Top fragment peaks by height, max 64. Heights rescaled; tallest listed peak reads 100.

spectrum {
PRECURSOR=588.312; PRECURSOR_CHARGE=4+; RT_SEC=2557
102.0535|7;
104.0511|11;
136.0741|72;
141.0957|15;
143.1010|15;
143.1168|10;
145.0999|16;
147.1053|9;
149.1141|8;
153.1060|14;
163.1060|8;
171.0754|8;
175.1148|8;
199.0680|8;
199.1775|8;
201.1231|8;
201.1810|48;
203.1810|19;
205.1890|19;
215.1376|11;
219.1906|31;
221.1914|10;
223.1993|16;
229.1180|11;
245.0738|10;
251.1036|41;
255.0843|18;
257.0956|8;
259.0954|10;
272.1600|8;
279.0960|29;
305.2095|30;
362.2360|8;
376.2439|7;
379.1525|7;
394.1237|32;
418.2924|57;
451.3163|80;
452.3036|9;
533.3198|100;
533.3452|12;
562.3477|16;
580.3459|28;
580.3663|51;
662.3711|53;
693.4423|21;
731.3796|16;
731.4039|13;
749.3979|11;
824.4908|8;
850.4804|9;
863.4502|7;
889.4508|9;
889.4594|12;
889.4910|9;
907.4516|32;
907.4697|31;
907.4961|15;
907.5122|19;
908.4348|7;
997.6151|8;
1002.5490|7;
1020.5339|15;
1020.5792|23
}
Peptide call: [iTRAQ8plex]-LDESTGLIDYDMLEK[iTRAQ8plex]
Certainty: firm, 99%
Mods: an iTRAQ 8-plex tag on the N-terminus and an iTRAQ 8-plex tag on K15 | Elemental formula: C89[13C]14H168N22[15N]2O35S | Intensity explained: 57% | Bonds covered: 10 of 14 | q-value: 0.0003
Peaks accounted for: immonium E (102.05), immonium M (104.05), immonium Y (136.07), internal-ID-CO (201.12), internal-ID (229.12), internal-DY-CO (251.10), internal-TGL (272.16), internal-DY (279.10), tag ion (305.21), internal-DYD (394.12), b1 (418.29), y1 (451.32), b2 (533.32), y2-H2O (562.35), y2 (580.37), b3 (662.37), y3 (693.44), b4-H2O (731.38), b4 (749.40), y4 (824.49), b6-H2O (889.46), b6 (907.47), b7-H2O (1002.55), b7 (1020.53)

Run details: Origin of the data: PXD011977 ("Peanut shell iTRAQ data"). The sample was sourced from Arachis hypogaea. The sample: run type: fraction series; material: shell; extract: high-pH reversed-phase peptide fraction; itraq channels: mixed treatment conditions. Proteolysis was carried out with trypsin. Recorded on TripleTOF 5600.